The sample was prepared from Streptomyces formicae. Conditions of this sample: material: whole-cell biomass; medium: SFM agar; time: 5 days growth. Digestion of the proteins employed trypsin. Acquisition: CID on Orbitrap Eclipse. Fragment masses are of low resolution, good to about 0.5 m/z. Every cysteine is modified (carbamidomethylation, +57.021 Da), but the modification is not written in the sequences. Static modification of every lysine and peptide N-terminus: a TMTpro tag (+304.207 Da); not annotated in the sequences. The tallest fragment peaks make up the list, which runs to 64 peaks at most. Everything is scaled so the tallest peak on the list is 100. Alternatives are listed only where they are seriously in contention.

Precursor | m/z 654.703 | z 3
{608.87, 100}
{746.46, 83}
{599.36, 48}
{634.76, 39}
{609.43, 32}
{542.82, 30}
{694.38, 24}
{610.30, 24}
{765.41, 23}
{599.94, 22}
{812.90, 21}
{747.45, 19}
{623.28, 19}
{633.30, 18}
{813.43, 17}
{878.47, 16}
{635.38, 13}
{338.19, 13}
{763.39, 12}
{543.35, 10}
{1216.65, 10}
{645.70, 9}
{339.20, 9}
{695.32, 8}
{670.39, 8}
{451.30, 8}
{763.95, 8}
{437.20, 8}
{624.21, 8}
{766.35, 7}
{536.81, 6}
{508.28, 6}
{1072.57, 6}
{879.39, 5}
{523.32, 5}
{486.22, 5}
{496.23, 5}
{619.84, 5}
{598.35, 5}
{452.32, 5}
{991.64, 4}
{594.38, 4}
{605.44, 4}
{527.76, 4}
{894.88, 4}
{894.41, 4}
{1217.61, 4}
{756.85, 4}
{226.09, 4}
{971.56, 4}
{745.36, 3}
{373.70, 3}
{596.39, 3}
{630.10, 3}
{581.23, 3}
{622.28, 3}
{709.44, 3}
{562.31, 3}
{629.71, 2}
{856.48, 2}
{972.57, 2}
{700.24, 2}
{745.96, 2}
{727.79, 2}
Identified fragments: y2+ = 338.19, y3+ = 437.20, y4+ = 508.28, y5+ = 623.28, y6+ = 694.38, y7+ = 765.41, y8+ = 878.47, y9+ = 991.64, y9++ = 496.23, y11+ = 1216.65, y11++ = 608.87, b3+ = 562.31, b4+ = 633.30, b5+ = 746.46, b7+ = 971.56, b8++ = 542.82, b9++ = 599.36, b10++ = 634.76, b11++ = 670.39, b14++ = 812.90, b15++ = 894.41, y5+ isotope = 624.21, y6+ isotope = 695.32, b5+ isotope = 747.45, y7+ isotope = 766.35, y8+ isotope = 879.39, b7+ isotope = 972.57, y11+ isotope = 1217.61
Proposed peptides: {"DAAAIPQLIAADAVYR": "very strong"}
Modified residues: only the fixed ones
Formula: C82[13C]7H145N21[15N]2O26
Calculated mass: 1961.0907 Da
Cleavages seen: 12 of 15
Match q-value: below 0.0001
Species: Streptomyces formicae
Measured neutral mass: 1961.087 Da